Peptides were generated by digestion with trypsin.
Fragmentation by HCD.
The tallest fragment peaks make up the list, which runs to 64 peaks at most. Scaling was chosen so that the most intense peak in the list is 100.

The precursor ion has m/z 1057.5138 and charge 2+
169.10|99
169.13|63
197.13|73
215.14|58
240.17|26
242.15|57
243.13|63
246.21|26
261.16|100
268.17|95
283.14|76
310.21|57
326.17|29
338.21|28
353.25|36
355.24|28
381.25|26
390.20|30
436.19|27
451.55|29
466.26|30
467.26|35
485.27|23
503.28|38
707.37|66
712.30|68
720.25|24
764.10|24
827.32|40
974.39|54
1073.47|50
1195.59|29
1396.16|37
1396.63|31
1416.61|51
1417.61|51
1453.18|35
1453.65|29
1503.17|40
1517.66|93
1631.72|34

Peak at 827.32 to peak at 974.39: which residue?
Subtraction gives 147.07, which matches the residue mass of phenylalanine (F) (147.07).

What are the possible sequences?
ELIQLTSQQVFDEFC(cam)EK (prob. 99%)

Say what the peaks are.
m/z 436.19: y3
m/z 712.30: y5
m/z 827.32: y6
m/z 974.39: y7
m/z 1073.47: y8
m/z 1416.61: y11
m/z 1517.66: y12
m/z 243.13: b2
m/z 338.21: b3-H2O
m/z 466.26: b4-H2O
m/z 215.14: a2
m/z 1417.61: y11 13C

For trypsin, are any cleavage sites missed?
None.

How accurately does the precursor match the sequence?
We calculate m/z 1057.5092, so the error is +4.4 ppm.